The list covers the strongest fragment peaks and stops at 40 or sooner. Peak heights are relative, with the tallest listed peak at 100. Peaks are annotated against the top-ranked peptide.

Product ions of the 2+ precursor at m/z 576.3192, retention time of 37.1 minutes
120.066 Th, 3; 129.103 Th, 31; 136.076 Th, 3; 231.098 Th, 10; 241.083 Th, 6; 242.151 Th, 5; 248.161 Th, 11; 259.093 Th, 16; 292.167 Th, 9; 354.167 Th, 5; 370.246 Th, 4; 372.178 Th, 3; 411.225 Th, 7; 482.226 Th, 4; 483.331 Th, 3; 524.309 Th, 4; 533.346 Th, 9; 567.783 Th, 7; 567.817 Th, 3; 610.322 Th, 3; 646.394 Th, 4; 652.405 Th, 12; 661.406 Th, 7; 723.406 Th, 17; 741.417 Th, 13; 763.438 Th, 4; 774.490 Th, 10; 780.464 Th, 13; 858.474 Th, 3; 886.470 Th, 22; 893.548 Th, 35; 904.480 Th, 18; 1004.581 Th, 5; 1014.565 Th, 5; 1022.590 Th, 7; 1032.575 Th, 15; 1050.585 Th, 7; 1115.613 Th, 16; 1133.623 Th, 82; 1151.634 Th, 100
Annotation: 120.07: y1 +T; 248.16: y2 +K; 411.23: y3 +Y; 524.31: y4 +I; 652.41: y5 +K; 780.46: y6 +Q; 893.55: y7 +L; 1022.59: y8 +E; 259.09: b2 +EE; 372.18: b3 +L; 741.42: b6 +QKI; 904.48: b7 +Y; 1032.58: b8 +K; 763.44: y6-NH3; 1004.58: y8-H2O; 241.08: b2-H2O; 354.17: b3-H2O; 482.23: b4-H2O; 610.32: b5-H2O; 723.41: b6-H2O; 886.47: b7-H2O; 1014.57: b8-H2O; 231.10: a2; 1151.63: precursor; 242.15: internal LQ; 292.17: internal YK; 370.25: internal LQK; 483.33: internal LQKI; 533.35: internal KIYK; 136.08: Y immonium
Ranked matches:
1) EELQKIYKT, 99%
Modified residues: none
Molecular formula: C52H86N12O17
Calculated monoisotopic mass: 1150.6234 Da
Explained intensity: 69%
Bonds covered: 8 of 8
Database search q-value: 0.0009
Protein match: Sorting nexin-14 (SNX14, Q9Y5W7)
Taxon: Homo sapiens
Order not shown by the fragments: none

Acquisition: Biological source: Homo sapiens. Sample details: strain: HCT116; material: colon cancer cells. Note that the peptides were measured with no protease digestion. The experiment used Orbitrap Fusion Lumos as its mass spectrometer.